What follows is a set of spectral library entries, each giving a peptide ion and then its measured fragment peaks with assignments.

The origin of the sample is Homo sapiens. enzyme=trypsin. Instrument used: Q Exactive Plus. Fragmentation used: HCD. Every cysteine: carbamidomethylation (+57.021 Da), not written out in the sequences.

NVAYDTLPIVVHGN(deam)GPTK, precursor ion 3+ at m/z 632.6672
101.072(9)
102.055(10)
104.053(14)
110.072(10) immonium H
120.081(40)
127.087(12)
129.102(20) y1-H2O
130.086(9) y1-NH3
136.076(90) immonium Y
141.102(16)
147.113(12) y1
169.097(15)
175.119(9)
183.149(7) internal LP-CO
185.165(37) internal IV-CO
186.124(100) a2
187.144(6)
199.181(9)
207.113(13)
211.144(9) internal LP
213.160(18) internal IV
214.118(45) b2
219.148(17)
226.118(9)
227.175(7)
233.094(8)
247.145(9)
261.091(15)
261.157(19)
279.097(8) internal YD
285.156(22) b3
310.212(9) internal PIV
350.134(7) internal AYD
362.135(10) internal YDT-H2O
380.144(14) internal YDT
402.235(15) y4
433.171(10)
451.182(10) internal AYDT
455.241(8) y9++
494.262(7)
534.304(9)
560.312(29) y11++
568.272(15)
574.283(18) y6
591.292(9)
663.346(12)
678.321(24)
679.310(7)
697.311(15)
711.338(17) y7
718.389(14)
773.392(9)
791.405(47)
810.410(13) y8
828.353(20)
909.473(13) y9
920.453(15)
941.435(10)
954.457(15)
955.475(8)
1016.572(7)
1017.590(12)
1051.491(28)
1119.615(52) y11
Match probability: 0.98

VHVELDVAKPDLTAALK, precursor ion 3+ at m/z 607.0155
104.053(33)
110.072(19) immonium H
120.081(9)
129.102(100) y1-H2O
130.086(12) y1-NH3
136.076(6)
147.113(21) y1
149.074(12)
166.061(20)
183.149(5)
199.107(6)
200.139(9)
201.123(8)
209.140(12) a2
213.087(5)
220.108(15)
227.102(14)
228.134(5)
229.119(10)
237.135(49) b2
242.186(7) y2-H2O
243.080(6)
244.129(7) internal TAA
250.118(8)
260.107(22)
260.197(5) y2
261.156(11)
270.109(7)
279.133(5)
315.203(5)
336.203(13) b3
358.142(19)
366.191(13)
373.191(7)
374.240(6)
414.746(10) y8++
457.229(6) internal VELD
465.249(5) b4
471.229(6)
505.283(9)
569.301(6)
573.994(12) y16+++
578.326(5) b5
585.270(5)
594.288(5)
599.325(5)
616.404(6) y6
693.356(19) b6
714.362(5)
731.372(27)
742.420(6) y14++
764.400(8)
791.954(17) y15++
792.435(11)
824.393(5)
828.483(43) y8
837.456(9)
845.413(6)
858.420(9)
863.463(8) b8
923.451(6)
937.487(6)
956.587(5) y9
1027.612(7) y10
Match probability: 0.99

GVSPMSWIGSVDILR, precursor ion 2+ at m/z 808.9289
101.071(11)
104.053(13) immonium M
115.086(4)
120.081(38)
129.102(28) a2
130.086(6)
136.076(20)
143.118(26) internal IG-CO
147.113(14)
153.102(15)
157.097(22) b2
159.092(13) immonium W
167.081(5) internal SP-H2O
171.113(15) internal IG
175.119(20) y1
183.149(13)
185.092(11) internal SP
201.105(20) internal PM-CO
201.122(6)
211.144(16)
215.139(4)
228.171(5)
229.100(17) internal PM
240.134(5)
244.128(4) b3
262.118(20)
288.203(6) y2
298.122(5) internal SPM-H2O
316.133(26) internal SPM
339.203(26)
361.187(6)
385.255(6)
396.224(11)
401.286(17) y3
403.164(6) internal SPMS
418.773(4)
474.214(5)
502.208(4) internal PMSW
516.314(6) y4
527.262(4)
561.251(4)
571.236(4)
615.296(4) internal PMSWI
640.350(14)
687.364(17) y12++
702.423(7)
706.892(17)
727.323(4) b7-H2O
738.441(5)
759.437(100) y7
771.340(4)
823.424(5)
836.534(86)
872.519(52) y8
949.616(18)
1002.942(4)
1058.600(35) y9
1080.652(5)
1137.683(44)
1145.635(43) y10
1248.715(4)
1265.755(24)
1276.672(13) y11
1373.724(21) y12
Match probability: 0.99